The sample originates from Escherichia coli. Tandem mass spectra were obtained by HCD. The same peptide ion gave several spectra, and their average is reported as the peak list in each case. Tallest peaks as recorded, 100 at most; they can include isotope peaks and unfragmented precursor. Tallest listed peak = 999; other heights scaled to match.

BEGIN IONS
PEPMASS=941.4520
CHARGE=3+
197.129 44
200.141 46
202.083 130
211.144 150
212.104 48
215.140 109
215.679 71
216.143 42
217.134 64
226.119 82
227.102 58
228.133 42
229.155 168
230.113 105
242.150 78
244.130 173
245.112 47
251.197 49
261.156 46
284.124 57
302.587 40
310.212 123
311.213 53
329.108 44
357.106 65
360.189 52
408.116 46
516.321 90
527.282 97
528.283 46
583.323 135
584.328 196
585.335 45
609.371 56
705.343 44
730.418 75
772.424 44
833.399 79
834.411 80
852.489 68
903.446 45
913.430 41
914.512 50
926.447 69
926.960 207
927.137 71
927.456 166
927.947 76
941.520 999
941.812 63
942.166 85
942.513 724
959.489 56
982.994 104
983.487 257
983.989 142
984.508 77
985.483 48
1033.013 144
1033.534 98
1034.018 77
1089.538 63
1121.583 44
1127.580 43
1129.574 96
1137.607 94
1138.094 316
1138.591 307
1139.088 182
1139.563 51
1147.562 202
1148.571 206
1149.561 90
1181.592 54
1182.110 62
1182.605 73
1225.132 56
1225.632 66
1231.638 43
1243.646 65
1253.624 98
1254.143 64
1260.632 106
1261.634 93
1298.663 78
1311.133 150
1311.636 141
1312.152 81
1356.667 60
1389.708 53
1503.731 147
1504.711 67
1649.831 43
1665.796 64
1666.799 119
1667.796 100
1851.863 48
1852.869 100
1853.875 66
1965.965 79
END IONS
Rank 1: SNN(+0.98)GSSPLVLWYN(+0.98)QLGMNDVDRVGGK (prob. 98%)
Modified residues: deamidation on N3 and deamidation on N13
Order taken from the database: S1-N2, N13-Q14, G16-M17, N18-D19, V20-D21, R22-V23, G24-K26
Peak labels: {"1138.09": "y20^2", "1138.59": "y20^2 iso1", "983.49": "y17^2", "926.96": "y16^2", "1148.57": "y11 iso1", "1147.56": "y11", "1139.09": "y20^2 iso2", "244.13": "y3-NH3", "927.46": "y16^2 iso1", "1311.13": "y24^2", "211.14": "internal-PL", "1503.73": "y14", "1033.01": "y18^2", "983.99": "y17^2 iso1", "1311.64": "y24^2 iso1", "202.08": "b2", "310.21": "internal-PLV", "1666.80": "y15", "1260.63": "y12", "1852.87": "y16", "1667.80": "y15 iso1", "1253.62": "y23^2", "1129.57": "y11-H2O", "1261.63": "y12 iso1", "516.32": "y5", "1149.56": "y11 iso2", "1312.15": "y24^2 iso2", "1965.97": "y17", "242.15": "internal-QL", "927.95": "y16^2 iso2", "730.42": "y7", "1182.61": "y21^2 iso2", "1504.71": "y14 iso1", "1225.63": "y22^2 iso1", "1853.88": "y16 iso1", "357.11": "b4-NH3", "1243.65": "y12-NH3", "1254.14": "y23^2 iso1", "1089.54": "y19^2", "1182.11": "y21^2 iso1", "609.37": "internal-PLVLW", "959.49": "y9", "1225.13": "y22^2", "1181.59": "y21^2", "311.21": "internal-PLV iso1", "1139.56": "b11-NH3", "261.16": "y3"}